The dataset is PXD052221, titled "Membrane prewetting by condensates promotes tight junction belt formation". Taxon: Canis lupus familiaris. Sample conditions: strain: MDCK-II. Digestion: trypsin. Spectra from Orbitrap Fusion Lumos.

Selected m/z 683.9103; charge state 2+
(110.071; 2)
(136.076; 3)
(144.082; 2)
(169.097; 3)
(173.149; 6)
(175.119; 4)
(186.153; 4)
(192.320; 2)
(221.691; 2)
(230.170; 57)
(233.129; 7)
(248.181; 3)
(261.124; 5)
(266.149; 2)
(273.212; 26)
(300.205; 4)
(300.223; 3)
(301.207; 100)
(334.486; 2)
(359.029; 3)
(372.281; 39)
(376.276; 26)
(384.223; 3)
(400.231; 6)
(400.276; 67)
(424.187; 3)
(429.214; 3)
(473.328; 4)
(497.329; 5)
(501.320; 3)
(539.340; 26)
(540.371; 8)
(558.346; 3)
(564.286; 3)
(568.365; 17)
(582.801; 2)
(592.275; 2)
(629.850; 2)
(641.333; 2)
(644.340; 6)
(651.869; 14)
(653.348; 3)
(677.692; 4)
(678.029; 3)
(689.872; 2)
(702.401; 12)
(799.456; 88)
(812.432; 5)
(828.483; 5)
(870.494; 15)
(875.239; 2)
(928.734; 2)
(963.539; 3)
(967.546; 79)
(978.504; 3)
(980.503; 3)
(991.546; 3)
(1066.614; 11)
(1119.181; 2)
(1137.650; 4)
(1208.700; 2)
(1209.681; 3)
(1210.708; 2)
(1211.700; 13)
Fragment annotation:
mz,ion
136.08,immonium Y
169.10,PA internal
230.17,whole tag
233.13,PY-CO internal
261.12,PY internal
266.15,PAP internal
273.21,a1
301.21,b1
372.28,a2
376.28,y1
400.23,y4 2+
400.28,b2
424.19,PYY internal
429.21,PAPY internal
497.33,b3
539.34,y2
540.37,a4
568.37,b4
592.28,PAPYY internal
702.40,y3
799.46,y4
828.48,b6
870.49,y5
967.55,y6
991.55,b7
1066.61,y7
Putative peptide: (+229.16)-AVPAPYYK(+229.16) - 99%
Modified residues: a TMT 6/10/11-plex tag on the N-terminus and a TMT 6/10/11-plex tag on K8 | Chemical formula: C61[13C]8H105N11[15N]2O15 | Theoretical neutral mass: 1365.8062 Da | Share of listed intensity explained: 82% | Backbone bonds with an ion: 7 of 7 | From protein: TRPM8 channel associated factor 2 (TCAF2, A0A8C0Q8R1) | Residues: 634-641 | Measured neutral mass: 1365.806 Da | Order taken from the database: none